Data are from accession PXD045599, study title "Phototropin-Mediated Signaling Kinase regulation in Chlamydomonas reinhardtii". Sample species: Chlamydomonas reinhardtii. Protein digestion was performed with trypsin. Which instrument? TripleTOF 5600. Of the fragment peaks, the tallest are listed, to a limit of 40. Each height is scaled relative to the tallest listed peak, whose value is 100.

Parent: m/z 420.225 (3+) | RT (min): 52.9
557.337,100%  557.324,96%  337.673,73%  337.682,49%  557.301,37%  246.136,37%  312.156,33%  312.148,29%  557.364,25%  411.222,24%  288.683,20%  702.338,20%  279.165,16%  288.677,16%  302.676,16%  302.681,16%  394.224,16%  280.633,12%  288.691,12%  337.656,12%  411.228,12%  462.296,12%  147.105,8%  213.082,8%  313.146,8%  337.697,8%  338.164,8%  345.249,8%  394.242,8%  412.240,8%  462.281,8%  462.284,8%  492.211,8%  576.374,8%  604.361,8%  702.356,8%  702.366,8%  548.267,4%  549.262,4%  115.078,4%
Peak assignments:
m/z 246.136: b_5-H3PO4(2+)
m/z 279.165: y_5(2+)
m/z 302.681: b_6-H3PO4(2+)
m/z 312.156: internal-PDV
m/z 345.249: y_3
m/z 394.224: b_4-H3PO4
m/z 411.222: internal-PDVV
m/z 548.267: b_10-NH3(2+)
m/z 557.324: y_5
m/z 604.361: b_6-H3PO4
m/z 702.338: b_6
Shortlist: {"GPRT[Phospho]PLPDVVK": "90%"}
Molecular formula: C53H92N15O18P
Calculated monoisotopic mass: 1257.6482 Da
Intensity explained: 34%
Protein: 40S ribosomal protein S3 (CHLRE_02g102250v5, A0A2K3E2C7)
Location: 156-166
Taxon: Chlamydomonas reinhardtii